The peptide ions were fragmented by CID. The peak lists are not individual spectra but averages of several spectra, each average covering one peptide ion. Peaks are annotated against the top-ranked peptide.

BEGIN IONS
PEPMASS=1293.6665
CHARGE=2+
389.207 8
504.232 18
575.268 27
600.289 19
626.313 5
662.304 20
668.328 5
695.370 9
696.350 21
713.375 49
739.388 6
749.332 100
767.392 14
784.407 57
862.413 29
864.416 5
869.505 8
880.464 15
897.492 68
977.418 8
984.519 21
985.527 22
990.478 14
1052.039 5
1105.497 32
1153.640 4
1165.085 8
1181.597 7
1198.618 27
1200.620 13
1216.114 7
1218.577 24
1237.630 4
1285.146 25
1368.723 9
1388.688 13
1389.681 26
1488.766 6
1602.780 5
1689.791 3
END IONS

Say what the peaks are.
389.207 y3 +DVR, 504.232 y4 +D, 575.268 y5 +A, 662.304 y6 +S, 749.332 y7 +S, 862.413 y8 +I, 990.478 y9 +Q, 1105.497 y10 +D, 1218.577 y11 +L, 1388.688 y13 +GL, 1602.780 y15 +DV, 1689.791 y16 +S, 1165.085 y22^2+, 600.289 b6, 713.375 b7 +L, 784.407 b8 +A, 897.492 b9 +L, 984.519 b10 +S, 1198.618 b12 +DV, 1368.723 b14 +GL, 695.370 b7-18, 696.350 b7-17, 767.392 b8-17, 880.464 b9-17, 1181.597 b12-17, 1237.630 b13-18, 869.505 a9, 1285.146 p-17^2+, 985.527 b10 13C

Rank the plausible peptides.
SAVLDNLALSDVGLLDQISSADDVR
Estimated probability: 99%

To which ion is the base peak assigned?
The ion y7 accounts for m/z 749.332: the last 7 residues (SSADDVR), charge 1+.